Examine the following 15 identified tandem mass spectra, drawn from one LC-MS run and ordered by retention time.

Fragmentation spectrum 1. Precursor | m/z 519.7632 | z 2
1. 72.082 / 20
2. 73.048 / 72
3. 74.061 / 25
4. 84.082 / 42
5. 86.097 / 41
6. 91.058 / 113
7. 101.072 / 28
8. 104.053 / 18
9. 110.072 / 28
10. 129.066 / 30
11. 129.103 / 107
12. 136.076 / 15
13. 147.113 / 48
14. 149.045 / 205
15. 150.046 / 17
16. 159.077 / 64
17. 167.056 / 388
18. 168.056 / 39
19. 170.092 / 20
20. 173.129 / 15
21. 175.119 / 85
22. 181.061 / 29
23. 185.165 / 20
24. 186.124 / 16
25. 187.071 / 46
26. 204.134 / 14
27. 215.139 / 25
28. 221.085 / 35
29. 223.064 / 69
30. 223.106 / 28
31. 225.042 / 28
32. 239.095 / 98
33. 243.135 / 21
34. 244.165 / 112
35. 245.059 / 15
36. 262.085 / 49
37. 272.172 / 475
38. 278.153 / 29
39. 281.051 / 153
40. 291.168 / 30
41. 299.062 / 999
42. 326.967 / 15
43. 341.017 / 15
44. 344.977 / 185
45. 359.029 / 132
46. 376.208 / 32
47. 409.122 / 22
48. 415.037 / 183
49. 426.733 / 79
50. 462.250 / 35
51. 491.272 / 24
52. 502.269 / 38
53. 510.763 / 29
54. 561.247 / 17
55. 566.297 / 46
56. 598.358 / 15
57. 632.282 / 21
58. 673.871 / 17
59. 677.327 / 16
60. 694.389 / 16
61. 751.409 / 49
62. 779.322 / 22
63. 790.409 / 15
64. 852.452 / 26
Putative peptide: DATGKEVYR, 0.90
Annotation: 72.082 Imm-V, 74.061 Imm-T, 84.082 Imm-K-17, 136.076 Imm-Y, 159.077 a2, 175.119 y1, 187.071 b2, 376.208 y6^2, 426.733 y7^2, 462.250 y8^2, 510.763 parent-18^2, 566.297 y4, 694.389 y5, 751.409 y6, 852.452 y7

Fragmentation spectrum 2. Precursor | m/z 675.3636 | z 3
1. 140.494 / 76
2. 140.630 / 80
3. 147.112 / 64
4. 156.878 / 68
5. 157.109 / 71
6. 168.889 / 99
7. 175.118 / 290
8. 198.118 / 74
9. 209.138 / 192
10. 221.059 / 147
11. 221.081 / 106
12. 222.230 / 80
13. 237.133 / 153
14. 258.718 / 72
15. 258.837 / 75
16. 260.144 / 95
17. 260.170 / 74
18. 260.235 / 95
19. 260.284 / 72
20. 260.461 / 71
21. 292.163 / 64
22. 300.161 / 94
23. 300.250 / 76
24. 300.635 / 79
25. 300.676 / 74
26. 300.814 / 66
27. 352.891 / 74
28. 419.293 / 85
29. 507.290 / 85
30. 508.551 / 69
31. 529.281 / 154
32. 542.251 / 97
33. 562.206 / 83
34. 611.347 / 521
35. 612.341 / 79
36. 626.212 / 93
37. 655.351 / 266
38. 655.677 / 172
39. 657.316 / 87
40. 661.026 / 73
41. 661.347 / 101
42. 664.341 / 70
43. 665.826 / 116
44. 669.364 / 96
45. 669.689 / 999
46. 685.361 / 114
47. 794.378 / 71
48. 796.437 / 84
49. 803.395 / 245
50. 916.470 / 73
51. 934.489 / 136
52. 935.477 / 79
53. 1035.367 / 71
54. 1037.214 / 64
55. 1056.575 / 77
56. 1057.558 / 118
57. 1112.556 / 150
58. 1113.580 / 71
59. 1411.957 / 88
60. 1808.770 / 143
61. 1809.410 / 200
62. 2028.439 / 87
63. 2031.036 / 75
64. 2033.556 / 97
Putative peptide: REFIQEPAKNRPGPQTR, 0.90
Annotation: 157.109 y1-18, 175.118 y1, 529.281 b4-17, 611.347 y11^2, 655.351 y6, 669.364 parent-18^3, 669.689 parent-17^3, 685.361 b11^2, 796.437 y14^2, 803.395 b6, 916.470 b16-18^2, 934.489 y16^2

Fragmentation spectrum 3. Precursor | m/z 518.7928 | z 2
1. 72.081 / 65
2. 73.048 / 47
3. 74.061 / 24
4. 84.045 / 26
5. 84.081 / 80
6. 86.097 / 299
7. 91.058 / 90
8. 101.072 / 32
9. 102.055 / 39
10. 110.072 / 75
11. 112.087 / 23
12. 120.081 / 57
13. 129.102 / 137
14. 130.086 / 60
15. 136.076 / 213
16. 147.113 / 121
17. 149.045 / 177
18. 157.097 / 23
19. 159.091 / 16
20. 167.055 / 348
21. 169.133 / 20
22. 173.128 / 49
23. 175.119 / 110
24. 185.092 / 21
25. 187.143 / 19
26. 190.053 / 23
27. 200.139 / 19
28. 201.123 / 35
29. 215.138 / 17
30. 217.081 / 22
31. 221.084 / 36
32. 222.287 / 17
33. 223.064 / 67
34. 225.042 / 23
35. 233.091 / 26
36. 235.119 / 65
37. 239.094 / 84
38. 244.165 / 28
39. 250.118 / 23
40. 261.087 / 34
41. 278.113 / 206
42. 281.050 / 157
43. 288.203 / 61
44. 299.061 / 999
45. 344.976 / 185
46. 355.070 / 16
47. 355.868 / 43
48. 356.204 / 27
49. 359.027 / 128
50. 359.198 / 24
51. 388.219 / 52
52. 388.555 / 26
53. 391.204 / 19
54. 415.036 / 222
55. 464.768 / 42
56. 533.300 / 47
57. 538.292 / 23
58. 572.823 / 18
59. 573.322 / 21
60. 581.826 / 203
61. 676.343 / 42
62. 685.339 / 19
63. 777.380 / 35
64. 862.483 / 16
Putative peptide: RVSFADTIK, 0.90
Annotation: 72.081 Imm-V, 74.061 Imm-T, 84.081 Imm-K-17, 86.097 Imm-L/I, 112.087 Imm-R-17, 120.081 Imm-F, 129.102 y1-18, 130.086 y1-17, 147.113 y1, 391.204 y7^2, 676.343 b6, 777.380 b7, 862.483 y8-18

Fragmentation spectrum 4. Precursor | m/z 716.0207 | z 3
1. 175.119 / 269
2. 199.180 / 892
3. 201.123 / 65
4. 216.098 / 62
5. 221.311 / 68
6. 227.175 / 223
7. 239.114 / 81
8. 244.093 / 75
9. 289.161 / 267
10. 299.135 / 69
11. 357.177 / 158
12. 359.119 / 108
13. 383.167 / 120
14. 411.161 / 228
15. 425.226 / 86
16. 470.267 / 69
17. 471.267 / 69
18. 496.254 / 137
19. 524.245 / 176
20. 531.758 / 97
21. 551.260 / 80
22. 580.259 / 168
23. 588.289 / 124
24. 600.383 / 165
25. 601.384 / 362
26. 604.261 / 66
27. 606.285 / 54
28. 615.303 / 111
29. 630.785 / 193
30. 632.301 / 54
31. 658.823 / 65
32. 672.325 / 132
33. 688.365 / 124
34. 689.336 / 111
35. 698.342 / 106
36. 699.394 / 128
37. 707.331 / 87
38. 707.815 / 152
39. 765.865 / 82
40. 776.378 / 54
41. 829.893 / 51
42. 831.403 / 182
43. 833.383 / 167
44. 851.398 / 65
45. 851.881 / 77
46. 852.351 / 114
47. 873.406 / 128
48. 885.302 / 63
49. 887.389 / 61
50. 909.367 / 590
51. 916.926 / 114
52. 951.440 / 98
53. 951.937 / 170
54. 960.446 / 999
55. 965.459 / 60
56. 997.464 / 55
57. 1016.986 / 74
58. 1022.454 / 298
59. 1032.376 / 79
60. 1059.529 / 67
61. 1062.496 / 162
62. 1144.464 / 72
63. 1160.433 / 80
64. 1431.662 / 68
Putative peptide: LISSSQVDQETGFNRHEAK, 0.99
Annotation: 199.180 a2, 201.123 y2-17, 227.175 b2, 470.267 b5-18, 658.823 y11^2, 707.331 y12-18^2, 707.815 y12-17^2, 765.865 y13^2, 829.893 y14^2, 873.406 y15^2, 916.926 y16^2, 951.440 y17-18^2, 951.937 y17-17^2, 960.446 y17^2, 1016.986 y18^2, 1059.529 y9, 1431.662 y12

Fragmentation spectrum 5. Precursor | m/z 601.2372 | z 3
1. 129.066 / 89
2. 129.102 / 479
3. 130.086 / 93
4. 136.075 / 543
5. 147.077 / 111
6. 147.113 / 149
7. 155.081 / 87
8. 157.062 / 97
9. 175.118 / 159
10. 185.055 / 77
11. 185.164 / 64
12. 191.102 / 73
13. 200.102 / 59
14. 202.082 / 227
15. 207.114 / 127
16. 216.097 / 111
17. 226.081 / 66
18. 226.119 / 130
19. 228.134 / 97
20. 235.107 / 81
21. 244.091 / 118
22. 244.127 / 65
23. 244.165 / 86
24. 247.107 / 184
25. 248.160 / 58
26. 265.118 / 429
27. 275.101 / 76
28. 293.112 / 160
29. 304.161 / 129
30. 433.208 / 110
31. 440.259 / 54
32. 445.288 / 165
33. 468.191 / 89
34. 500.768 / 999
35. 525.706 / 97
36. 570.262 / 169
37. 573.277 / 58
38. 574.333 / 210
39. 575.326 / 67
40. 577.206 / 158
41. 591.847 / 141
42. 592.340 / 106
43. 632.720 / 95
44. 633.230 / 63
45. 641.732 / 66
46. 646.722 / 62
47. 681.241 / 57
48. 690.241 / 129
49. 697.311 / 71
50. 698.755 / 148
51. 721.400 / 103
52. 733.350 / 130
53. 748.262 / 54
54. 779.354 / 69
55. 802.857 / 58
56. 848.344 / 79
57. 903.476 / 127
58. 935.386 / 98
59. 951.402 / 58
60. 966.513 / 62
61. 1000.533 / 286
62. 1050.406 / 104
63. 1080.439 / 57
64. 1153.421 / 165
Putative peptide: EYINECDSDYHEER, 0.99
Annotation: 136.075 Imm-Y, 175.118 y1, 265.118 a2, 275.101 b2-18, 293.112 b2, 304.161 y2, 433.208 y3, 468.191 y7^2, 525.706 y8^2, 570.262 y4, 577.206 y9^2, 632.720 y10-18^2, 633.230 y10-17^2, 641.732 y10^2, 690.241 y11-17^2, 698.755 y11^2, 848.344 y6, 935.386 y7, 1050.406 y8, 1153.421 y9

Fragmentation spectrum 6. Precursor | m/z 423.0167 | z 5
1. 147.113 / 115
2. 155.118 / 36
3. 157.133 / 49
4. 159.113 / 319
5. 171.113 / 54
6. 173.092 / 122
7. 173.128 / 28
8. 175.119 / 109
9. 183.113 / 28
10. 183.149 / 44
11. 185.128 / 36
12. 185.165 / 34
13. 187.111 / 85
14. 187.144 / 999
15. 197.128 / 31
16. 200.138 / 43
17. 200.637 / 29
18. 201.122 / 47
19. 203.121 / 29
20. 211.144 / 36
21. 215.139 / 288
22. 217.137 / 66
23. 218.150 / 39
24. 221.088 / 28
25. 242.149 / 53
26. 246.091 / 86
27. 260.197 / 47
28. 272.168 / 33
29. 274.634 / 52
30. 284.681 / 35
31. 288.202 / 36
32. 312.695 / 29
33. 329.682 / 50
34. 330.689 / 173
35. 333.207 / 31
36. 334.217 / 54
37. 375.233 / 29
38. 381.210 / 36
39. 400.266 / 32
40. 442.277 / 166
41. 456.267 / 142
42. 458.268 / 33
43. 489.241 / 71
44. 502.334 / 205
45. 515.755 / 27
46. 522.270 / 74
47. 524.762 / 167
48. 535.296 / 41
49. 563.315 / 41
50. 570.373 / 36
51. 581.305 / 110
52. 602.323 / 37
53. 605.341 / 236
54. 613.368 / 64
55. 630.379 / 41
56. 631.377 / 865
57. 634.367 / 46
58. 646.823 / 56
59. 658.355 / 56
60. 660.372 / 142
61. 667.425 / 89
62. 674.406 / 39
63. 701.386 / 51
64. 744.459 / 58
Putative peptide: TDKVFEVMLATDRSHYAK, 0.90
Annotation: 147.113 y1, 173.092 b3^2, 200.138 y2-18, 201.122 y2-17, 218.150 y2, 381.210 y3, 489.241 y8^2, 515.755 y9-18^2, 524.762 y9^2, 581.305 y10^2, 646.823 y11^2

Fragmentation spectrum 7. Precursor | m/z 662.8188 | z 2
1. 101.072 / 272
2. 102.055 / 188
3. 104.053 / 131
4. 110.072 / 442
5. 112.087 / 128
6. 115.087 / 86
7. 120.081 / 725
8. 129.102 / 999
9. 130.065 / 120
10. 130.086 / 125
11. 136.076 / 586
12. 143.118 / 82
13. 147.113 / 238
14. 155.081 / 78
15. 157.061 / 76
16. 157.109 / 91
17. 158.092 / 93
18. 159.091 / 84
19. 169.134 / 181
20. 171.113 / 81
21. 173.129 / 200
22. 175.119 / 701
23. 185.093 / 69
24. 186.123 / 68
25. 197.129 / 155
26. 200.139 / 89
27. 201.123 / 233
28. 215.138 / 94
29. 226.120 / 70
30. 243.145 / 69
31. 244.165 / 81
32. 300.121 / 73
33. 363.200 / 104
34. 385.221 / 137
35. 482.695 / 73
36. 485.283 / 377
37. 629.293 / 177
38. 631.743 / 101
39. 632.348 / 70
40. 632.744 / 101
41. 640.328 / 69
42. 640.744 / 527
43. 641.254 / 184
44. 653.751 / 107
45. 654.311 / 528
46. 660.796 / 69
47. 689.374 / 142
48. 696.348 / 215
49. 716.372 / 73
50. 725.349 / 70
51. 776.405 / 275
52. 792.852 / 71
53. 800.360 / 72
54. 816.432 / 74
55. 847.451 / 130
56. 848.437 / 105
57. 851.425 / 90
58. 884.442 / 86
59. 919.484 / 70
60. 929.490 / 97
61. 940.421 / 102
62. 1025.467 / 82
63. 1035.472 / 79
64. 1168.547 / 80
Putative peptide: RLDEDLAAYCR, 0.99
Annotation: 102.055 Imm-E, 112.087 Imm-R-17, 136.076 Imm-Y, 157.109 y1-18, 158.092 y1-17, 175.119 y1, 385.221 b3, 629.293 b5, 654.311 parent-17^2, 696.348 y6, 725.349 b6-17, 884.442 b8, 940.421 y8, 1168.547 y10

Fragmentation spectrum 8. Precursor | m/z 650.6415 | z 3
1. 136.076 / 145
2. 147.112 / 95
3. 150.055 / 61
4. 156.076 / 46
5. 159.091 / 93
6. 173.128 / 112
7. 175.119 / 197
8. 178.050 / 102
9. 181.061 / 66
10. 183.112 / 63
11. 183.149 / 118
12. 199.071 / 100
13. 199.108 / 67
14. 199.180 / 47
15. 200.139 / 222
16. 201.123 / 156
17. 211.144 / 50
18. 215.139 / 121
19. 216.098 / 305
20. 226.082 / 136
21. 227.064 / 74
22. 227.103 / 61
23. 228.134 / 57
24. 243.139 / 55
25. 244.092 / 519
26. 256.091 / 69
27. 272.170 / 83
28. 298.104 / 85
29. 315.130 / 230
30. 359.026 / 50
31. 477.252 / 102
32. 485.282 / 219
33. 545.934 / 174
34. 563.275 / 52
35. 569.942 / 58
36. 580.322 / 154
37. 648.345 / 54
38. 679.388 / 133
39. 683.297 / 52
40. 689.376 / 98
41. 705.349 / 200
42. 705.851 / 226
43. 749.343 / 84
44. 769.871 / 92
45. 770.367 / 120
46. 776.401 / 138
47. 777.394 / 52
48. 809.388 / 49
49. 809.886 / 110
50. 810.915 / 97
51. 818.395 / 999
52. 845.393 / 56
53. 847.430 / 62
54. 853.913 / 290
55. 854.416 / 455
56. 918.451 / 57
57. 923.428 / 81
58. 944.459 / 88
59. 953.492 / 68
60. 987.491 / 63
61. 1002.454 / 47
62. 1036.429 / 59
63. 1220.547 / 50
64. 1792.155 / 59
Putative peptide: NEAPEGNLGDFAEFQRR, 0.99
Annotation: 175.119 y1, 199.108 int PE-28, 200.139 int NL-28, 216.098 a2, 226.082 b2-18, 227.064 b2-17, 227.103 int PE, 228.134 int NL, 244.092 b2, 298.104 b3-17, 315.130 b3, 477.252 y7^2, 545.934 y14^3, 563.275 y9^2, 705.349 y12^2, 705.851 y12^2+i, 769.871 y13^2, 770.367 y13^2+i, 809.388 y14-18^2, 809.886 y14-17^2, 818.395 y14^2, 845.393 y15-17^2, 853.913 y15^2, 854.416 y15^2+i, 953.492 y7

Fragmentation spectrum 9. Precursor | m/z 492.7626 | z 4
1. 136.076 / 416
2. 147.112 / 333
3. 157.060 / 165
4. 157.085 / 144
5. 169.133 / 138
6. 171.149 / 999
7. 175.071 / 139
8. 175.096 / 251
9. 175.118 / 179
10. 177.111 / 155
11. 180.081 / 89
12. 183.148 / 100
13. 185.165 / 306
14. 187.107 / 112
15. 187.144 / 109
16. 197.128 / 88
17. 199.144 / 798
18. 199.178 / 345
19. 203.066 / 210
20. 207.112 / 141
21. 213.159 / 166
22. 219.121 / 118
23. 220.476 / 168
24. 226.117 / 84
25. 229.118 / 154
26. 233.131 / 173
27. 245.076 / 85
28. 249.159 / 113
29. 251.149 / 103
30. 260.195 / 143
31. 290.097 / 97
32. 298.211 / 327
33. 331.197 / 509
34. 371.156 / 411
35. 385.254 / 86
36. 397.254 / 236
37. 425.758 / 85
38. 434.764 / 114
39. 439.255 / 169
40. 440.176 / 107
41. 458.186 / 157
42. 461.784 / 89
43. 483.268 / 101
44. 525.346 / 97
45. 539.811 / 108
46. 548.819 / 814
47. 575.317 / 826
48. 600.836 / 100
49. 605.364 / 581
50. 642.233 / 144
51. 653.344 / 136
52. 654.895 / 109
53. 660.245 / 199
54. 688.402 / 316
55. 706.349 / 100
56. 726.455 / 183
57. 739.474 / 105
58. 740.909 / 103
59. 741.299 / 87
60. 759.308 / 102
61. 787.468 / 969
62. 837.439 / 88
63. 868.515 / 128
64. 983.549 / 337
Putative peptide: SDSPTGDVLLDETLKHIK, 0.99
Annotation: 147.112 y1, 175.071 a2, 203.066 b2, 260.195 y2, 290.097 b3, 371.156 int PTGD, 397.254 y3, 425.758 y7-18^2, 434.764 y7^2, 483.268 y8-18^2, 525.346 y4, 539.811 y9-18^2, 548.819 y9^2, 605.364 y10^2, 642.233 b7-18, 654.895 y11^2, 660.245 b7, 739.474 y6, 741.299 b8-18, 759.308 b8, 868.515 y7, 983.549 y8

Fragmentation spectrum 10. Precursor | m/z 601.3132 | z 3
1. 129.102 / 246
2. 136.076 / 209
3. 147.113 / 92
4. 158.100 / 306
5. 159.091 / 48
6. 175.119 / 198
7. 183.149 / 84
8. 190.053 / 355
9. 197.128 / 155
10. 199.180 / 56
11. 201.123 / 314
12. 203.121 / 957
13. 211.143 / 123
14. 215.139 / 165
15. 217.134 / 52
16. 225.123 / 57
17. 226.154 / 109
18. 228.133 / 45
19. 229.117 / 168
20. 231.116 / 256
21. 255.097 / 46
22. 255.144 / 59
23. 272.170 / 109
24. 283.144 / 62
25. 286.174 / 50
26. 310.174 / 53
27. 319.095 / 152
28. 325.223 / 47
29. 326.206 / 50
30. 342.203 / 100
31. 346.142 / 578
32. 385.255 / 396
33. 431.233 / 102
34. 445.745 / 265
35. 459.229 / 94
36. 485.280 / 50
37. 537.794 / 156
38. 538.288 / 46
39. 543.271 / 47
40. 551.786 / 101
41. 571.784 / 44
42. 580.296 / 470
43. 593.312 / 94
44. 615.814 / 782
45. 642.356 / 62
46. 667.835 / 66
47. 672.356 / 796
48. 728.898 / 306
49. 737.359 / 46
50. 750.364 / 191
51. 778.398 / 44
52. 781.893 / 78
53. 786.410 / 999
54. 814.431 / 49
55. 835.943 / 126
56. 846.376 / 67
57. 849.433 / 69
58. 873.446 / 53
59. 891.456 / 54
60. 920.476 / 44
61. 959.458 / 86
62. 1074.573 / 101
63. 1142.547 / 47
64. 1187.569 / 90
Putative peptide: MVDILAGPDAYRDLPR, 0.99
Annotation: 136.076 Imm-Y, 175.119 y1, 183.149 int LP-28, 201.123 int DI-28, 203.121 a2, 211.143 int LP, 229.117 int DI, 231.116 b2, 255.144 y2-17, 272.170 y2, 342.203 int DIL, 346.142 b3, 385.255 y3, 431.233 a4, 445.745 y7^2, 459.229 b4, 543.271 y9-17^2, 551.786 y9^2, 571.784 y10-17^2, 580.296 y10^2, 615.814 y11^2, 672.356 y12^2, 728.898 y13^2, 786.410 y14^2, 835.943 y15^2, 1142.547 y10-17

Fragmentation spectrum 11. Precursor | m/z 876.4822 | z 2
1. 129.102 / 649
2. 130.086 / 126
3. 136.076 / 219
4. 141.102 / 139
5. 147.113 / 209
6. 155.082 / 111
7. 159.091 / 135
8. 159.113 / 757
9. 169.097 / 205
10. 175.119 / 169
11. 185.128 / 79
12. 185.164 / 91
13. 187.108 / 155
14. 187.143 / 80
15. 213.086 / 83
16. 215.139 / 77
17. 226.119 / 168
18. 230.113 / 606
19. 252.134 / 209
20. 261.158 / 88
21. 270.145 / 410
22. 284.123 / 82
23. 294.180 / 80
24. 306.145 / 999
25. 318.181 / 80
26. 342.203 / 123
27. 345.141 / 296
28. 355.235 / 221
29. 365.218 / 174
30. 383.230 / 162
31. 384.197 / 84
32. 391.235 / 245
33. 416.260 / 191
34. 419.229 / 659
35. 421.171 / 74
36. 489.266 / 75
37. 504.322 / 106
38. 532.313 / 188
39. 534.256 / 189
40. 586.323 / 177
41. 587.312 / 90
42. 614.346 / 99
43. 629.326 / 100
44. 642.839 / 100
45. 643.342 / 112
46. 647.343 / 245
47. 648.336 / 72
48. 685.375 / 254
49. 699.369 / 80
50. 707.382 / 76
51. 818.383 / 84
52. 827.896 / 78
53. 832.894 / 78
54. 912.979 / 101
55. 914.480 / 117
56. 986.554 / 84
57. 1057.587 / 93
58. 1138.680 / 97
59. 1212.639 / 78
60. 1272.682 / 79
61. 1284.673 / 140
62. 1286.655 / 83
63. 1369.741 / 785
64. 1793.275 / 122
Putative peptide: APTLPGSAATLQLDGLAR, 0.90
Annotation: 141.102 a2, 169.097 b2, 175.119 y1, 230.113 int SAA, 252.134 b3-18, 270.145 b3, 355.235 a4, 365.218 b4-18, 383.230 b4, 416.260 y4, 685.375 y14^2, 986.554 y9, 1057.587 y10, 1272.682 y13, 1369.741 y14

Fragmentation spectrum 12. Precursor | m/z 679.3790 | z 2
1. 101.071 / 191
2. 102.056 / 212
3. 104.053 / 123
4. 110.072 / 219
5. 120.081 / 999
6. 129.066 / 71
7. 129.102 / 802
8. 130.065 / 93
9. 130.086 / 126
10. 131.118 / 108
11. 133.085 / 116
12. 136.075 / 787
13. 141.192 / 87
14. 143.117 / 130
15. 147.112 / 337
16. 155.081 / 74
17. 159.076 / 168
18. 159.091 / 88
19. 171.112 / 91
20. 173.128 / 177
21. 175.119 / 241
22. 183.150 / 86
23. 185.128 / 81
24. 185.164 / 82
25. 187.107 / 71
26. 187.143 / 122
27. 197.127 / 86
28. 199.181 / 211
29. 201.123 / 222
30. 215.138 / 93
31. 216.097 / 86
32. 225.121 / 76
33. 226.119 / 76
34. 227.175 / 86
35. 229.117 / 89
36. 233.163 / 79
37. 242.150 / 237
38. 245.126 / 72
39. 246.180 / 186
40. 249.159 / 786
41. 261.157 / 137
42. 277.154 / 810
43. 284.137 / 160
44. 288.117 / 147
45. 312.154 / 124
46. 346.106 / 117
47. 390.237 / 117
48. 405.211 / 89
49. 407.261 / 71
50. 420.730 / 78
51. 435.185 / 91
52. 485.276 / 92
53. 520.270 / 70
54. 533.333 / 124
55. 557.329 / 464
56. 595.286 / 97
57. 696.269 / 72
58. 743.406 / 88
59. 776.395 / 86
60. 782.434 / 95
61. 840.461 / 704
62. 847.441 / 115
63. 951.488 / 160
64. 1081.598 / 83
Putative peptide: LYLQPWPVDVK, 0.99
Annotation: 101.071 Imm-Q, 129.102 y1-18, 130.086 y1-17, 136.075 Imm-Y, 147.112 y1, 159.091 Imm-W, 246.180 y2, 249.159 a2, 277.154 b2, 312.154 int PVD, 390.237 b3, 405.211 int YLQ, 420.730 y7^2, 557.329 y5, 595.286 int PWPVD, 743.406 y6, 840.461 y7, 951.488 y8-17, 1081.598 y9

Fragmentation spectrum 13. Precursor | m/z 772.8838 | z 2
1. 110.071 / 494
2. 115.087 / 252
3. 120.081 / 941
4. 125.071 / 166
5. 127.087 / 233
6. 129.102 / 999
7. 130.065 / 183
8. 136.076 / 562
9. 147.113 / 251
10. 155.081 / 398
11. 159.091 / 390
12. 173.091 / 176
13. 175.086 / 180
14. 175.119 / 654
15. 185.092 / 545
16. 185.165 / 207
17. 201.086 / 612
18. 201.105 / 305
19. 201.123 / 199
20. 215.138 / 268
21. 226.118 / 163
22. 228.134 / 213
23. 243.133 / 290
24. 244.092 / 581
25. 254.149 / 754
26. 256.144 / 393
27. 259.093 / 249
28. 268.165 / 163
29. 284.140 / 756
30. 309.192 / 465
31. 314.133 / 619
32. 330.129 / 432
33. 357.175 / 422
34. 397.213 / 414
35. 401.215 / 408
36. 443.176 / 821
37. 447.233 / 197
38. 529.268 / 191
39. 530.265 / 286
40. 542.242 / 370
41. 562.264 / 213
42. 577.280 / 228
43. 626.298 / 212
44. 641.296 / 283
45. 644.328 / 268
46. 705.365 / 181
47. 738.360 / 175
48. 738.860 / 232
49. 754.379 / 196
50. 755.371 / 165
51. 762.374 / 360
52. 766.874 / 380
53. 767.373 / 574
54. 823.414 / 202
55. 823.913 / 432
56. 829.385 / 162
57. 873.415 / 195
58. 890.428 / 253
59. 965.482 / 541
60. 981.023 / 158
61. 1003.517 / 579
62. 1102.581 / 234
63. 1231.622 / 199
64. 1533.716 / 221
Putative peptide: (ac)-AAEEVLQTVDHYK, 0.99
Annotation: 110.071 Imm-H, 129.102 y1-18, 136.076 Imm-Y, 147.113 y1, 185.092 b2, 314.133 b3, 330.129 int AEE, 443.176 b4, 447.233 y3, 542.242 b5, 562.264 y4, 762.374 y6, 873.415 y7-17, 890.428 y7, 965.482 b9-18, 1003.517 y8, 1102.581 y9, 1231.622 y10

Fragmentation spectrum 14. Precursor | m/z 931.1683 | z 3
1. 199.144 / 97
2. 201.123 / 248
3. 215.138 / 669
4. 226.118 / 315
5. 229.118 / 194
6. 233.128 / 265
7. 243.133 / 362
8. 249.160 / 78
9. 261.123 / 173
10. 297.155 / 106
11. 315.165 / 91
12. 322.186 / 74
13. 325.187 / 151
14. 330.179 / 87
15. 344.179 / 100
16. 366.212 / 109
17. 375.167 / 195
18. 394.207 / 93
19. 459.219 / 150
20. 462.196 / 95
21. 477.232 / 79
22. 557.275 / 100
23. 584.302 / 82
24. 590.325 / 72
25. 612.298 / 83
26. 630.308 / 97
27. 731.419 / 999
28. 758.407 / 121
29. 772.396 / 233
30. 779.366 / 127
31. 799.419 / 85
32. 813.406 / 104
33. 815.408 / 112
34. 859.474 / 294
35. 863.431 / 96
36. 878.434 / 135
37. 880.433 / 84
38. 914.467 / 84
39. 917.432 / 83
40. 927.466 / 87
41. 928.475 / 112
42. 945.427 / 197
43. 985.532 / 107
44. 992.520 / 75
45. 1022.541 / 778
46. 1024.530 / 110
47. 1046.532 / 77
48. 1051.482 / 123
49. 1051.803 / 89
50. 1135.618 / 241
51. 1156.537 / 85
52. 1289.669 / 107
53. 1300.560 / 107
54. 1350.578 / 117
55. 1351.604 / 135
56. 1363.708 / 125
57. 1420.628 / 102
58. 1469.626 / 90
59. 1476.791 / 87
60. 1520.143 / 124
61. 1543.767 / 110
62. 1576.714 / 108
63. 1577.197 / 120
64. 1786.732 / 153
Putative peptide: TLESQAVETEKVLDIIYQPQAIFR, 0.90
Annotation: 215.138 b2, 297.155 int PQA, 322.186 y2, 344.179 b3, 366.212 y6^2, 612.298 b6-18, 630.308 b6, 731.419 y6, 772.396 b14^2, 859.474 y7, 1022.541 y8, 1135.618 y9, 1543.767 b14

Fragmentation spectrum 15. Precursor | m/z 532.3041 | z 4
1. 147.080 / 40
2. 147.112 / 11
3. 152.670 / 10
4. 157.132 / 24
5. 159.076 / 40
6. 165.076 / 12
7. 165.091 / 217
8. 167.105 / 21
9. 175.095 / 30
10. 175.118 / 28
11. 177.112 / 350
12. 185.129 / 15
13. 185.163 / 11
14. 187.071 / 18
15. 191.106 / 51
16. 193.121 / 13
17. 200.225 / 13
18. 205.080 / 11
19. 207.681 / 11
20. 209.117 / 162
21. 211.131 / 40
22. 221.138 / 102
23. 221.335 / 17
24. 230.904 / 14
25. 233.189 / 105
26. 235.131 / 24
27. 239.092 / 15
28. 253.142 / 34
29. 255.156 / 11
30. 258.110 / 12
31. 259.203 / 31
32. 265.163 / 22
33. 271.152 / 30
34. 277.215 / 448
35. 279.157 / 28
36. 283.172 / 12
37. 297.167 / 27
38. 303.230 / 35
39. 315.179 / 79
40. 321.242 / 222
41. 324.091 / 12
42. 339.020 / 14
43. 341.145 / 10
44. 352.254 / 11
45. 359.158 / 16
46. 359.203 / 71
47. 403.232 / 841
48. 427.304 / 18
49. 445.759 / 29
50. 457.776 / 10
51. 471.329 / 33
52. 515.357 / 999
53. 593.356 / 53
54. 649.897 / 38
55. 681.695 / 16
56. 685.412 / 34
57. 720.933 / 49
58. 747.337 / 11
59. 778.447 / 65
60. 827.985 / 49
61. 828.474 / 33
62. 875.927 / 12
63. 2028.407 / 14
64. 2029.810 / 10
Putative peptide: TGEAIVDAALSALRQLVKDR, 0.90
Annotation: 159.076 b2, 175.118 y1, 341.145 b4-18, 359.158 b4, 457.776 y7^2, 593.356 y10^2, 649.897 y11^2, 685.412 y12^2, 720.933 y13^2, 778.447 y14^2, 827.985 y15^2

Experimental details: The sample originates from Homo sapiens. The sample: strain: HEK293; material: cell lysate; extract: GFP-Trap affinity pull-down. Cleaved with trypsin. Note that the data were acquired on Q Exactive HF-X with HCD fragmentation.